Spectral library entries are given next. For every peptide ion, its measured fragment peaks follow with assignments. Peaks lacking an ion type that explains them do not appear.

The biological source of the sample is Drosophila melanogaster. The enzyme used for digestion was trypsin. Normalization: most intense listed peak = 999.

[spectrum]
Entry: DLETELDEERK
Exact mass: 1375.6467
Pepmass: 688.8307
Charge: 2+
129.104 <29>[y1-H2O] 130.088 <21>[y1-NH3] 147.115 <35>[y1] 201.126 <999>[a2] 203.105 <54>[int. ET-CO] 213.090 <81>[int. ET-H2O] 215.142 <34>[int. LE-CO] 229.122 <459>[b2] 231.101 <99>[int. ET] 243.137 <35>[int. LE]
303.219 <78>[y2] 330.172 <21>[a3] 340.155 <24>[b3-H2O] 342.135 <54>[int. ETE-H2O] 358.167 <161>[b3] 360.146 <24>[int. ETE] 432.264 <103>[y3] 441.206 <82>[b4-H2O] 450.732 <38>[y7-H2O^2] 459.216 <72>[b4]
459.738 <22>[y7^2] 510.262 <116>[y8^2] 543.301 <18>[y4-H2O] 561.308 <224>[y4] 565.779 <112>[y9-H2O^2] 570.251 <70>[b5-H2O] 574.784 <134>[y9^2] 588.260 <38>[b5] 631.332 <41>[y10^2] 658.327 <27>[y5-H2O]
676.337 <337>[y5] 679.833 <52>[precursor-H2O^2] 771.408 <33>[y6-H2O] 772.390 <28>[y6-NH3] 789.422 <441>[y6] 900.455 <62>[y7-H2O] 918.466 <344>[y7] 1001.503 <48>[y8-H2O] 1002.485 <68>[y8-NH3] 1019.514 <641>[y8]
1130.547 <108>[y9-H2O] 1148.559 <346>[y9]
How sure: secure, 99%

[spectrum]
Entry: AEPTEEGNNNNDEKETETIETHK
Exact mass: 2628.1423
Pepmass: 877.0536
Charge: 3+
110.071 <475>[imm H] 129.102 <408>[y1-H2O] 147.114 <167>[y1] 173.092 <939>[a2] 201.087 <642>[b2] 266.161 <201>[y2-H2O] 284.172 <594>[y2] 310.141 <566>[int. EPT-H2O] 328.151 <328>[int. EPT] 385.221 <691>[y3]
457.195 <335>[int. EPTE] 514.261 <408>[y4] 728.397 <404>[y6] 810.364 <999>[y21^3] 857.433 <531>[y7] 958.477 <685>[y8] 986.946 <728>[y17^2] 1042.471 <291>[y18-H2O^2] 1042.962 <602>[y18-NH3^2] 1051.470 <754>[y18^2]
1087.527 <476>[y9] 1106.980 <229>[y19-H2O^2] 1107.492 <535>[y19-NH3^2] 1115.996 <372>[y19^2] 1157.511 <232>[y20-H2O^2] 1158.013 <359>[y20-NH3^2] 1166.520 <779>[y20^2] 1215.045 <656>[y21^2]
How sure: secure, 99%

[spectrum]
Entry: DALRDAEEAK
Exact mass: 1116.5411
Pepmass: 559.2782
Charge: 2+
129.104 <368>[y1-H2O] 130.088 <263>[y1-NH3] 147.115 <451>[y1] 159.078 <66>[a2] 187.073 <72>[b2] 200.142 <79>[y2-H2O] 201.126 <122>[y2-NH3] 218.153 <595>[y2] 300.157 <47>[b3] 329.187 <83>[y3-H2O]
347.196 <66>[y3] 386.190 <26>[b7^2] 456.263 <53>[b4] 501.771 <285>[y9^2] 547.279 <79>[y5] 550.277 <81>[precursor-H2O^2] 571.293 <118>[b5] 642.327 <78>[b6] 662.304 <59>[y6] 743.375 <69>[a7]
771.371 <430>[b7] 801.384 <39>[y7-NH3] 872.419 <252>[a8] 883.397 <37>[b8-NH3] 900.414 <999>[b8] 914.468 <39>[y8-NH3] 943.458 <138>[a9] 971.452 <403>[b9]
How sure: secure, 99%